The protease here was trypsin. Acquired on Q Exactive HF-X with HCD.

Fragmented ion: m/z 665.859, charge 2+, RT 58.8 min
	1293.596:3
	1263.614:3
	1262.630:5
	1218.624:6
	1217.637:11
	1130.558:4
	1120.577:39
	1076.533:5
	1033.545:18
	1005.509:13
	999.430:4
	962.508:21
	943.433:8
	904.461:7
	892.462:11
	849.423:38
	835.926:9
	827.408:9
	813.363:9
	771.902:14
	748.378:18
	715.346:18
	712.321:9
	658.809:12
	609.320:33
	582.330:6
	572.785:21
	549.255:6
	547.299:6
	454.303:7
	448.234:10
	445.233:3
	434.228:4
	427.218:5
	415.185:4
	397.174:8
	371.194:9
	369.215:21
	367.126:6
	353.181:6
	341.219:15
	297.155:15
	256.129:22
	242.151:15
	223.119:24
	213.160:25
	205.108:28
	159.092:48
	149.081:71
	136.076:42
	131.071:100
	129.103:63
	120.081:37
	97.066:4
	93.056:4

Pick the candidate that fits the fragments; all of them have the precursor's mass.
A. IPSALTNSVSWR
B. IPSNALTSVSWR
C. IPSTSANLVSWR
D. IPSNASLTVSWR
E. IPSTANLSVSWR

A (IPSALTNSVSWR).

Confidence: 0.99
Interpreted peaks: y3+ 448.23; y4+ 547.30; y6+ 748.38; y7+ 849.42; y8+ 962.51; y9+ 1033.55; y10+ 1120.58; y11+ 1217.64; y11++ 609.32; b4+ 369.22; a4+ 341.22; PSA internal 256.13; W immonium 159.09